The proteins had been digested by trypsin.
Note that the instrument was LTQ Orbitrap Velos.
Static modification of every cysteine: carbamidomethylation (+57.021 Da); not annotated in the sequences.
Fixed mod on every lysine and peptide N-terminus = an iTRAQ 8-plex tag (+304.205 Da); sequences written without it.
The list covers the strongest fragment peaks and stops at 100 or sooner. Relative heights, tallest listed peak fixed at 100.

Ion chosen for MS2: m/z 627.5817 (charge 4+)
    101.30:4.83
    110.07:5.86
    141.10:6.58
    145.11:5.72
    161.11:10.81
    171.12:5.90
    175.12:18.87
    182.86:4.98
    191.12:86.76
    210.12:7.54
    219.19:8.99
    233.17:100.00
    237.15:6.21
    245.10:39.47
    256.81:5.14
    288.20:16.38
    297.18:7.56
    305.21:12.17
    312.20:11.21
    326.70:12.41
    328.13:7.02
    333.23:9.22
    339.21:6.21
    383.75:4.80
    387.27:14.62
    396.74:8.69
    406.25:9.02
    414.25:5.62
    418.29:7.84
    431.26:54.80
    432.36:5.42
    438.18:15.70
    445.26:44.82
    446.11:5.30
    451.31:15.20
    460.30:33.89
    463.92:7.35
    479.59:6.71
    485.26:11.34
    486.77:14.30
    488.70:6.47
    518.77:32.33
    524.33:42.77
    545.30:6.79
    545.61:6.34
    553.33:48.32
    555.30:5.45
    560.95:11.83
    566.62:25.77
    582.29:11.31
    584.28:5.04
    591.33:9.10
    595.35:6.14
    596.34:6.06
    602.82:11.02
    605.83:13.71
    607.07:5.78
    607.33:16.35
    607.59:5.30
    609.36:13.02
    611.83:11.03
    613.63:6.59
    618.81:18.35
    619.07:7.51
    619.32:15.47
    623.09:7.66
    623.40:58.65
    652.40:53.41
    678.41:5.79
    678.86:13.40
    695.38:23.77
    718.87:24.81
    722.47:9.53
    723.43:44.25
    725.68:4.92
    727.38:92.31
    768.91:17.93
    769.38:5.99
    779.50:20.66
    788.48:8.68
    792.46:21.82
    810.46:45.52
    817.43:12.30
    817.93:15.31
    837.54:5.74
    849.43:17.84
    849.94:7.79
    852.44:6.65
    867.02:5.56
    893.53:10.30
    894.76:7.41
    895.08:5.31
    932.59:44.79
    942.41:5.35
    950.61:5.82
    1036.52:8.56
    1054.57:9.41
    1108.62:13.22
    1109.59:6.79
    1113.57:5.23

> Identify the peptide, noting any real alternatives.
#1 TFVASPM[Oxidation]PTM[Oxidation]TNNGVVHVLR 99%

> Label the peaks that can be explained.
175.12 y1; 288.20 y2; 387.27 y3; 524.33 y4; 623.40 y5; 312.20 y5^2+; 722.47 y6; 779.50 y7; 893.53 y8; 1108.62 y10; 678.86 y12^2+; 727.38 y13^2+; 485.26 y13^3+; 849.43 y15^2+; 566.62 y15^3+; 553.33 b2; 652.40 b3; 723.43 b4; 810.46 b5; 1054.57 b7; 619.32 y11-18^2+; 695.38 y13-64^2+; 718.87 y13-17^2+; 817.43 y15-64^2+; 792.46 b5-18; 623.09 p-18^4+; 110.07 imm. H; 817.93 y15-64^2+ isotope

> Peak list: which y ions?
y1, y2, y3, y4, y5, y6, y7, y8, y10, y12, y13 and y15.